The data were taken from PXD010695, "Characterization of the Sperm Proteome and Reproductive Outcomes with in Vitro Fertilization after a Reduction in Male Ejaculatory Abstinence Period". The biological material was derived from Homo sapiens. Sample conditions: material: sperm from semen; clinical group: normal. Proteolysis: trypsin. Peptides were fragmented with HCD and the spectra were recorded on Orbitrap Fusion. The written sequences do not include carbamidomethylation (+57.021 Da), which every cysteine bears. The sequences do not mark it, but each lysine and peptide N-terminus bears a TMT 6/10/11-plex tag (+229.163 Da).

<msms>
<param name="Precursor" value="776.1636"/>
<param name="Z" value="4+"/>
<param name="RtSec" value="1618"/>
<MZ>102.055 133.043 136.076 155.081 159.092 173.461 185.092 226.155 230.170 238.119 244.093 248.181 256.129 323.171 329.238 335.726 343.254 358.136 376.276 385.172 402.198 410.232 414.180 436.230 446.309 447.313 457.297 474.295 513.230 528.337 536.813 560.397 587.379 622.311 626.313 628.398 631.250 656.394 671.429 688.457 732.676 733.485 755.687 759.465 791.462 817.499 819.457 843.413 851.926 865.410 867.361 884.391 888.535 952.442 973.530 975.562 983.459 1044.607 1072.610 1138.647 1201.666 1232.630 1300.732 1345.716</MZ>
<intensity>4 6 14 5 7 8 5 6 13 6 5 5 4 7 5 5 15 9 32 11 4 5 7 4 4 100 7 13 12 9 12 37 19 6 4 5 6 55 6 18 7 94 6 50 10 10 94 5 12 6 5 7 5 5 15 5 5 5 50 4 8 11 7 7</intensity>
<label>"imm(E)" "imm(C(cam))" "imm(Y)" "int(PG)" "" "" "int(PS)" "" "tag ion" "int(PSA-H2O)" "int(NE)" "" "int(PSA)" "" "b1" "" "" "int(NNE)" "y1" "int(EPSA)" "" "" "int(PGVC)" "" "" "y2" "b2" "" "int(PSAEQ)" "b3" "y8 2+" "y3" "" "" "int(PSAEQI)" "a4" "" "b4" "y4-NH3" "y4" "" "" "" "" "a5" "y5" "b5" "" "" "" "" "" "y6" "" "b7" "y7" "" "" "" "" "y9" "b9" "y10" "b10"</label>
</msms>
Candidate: VQAQYPGVCINNEVVEPSAEQIAK
Confidence: 99%
Modifications: only the fixed ones | Chemical formula: C130[13C]8H223N33[15N]2O43S | Precursor mass error: -0.5 ppm | Precursor neutral mass: 3100.625 Da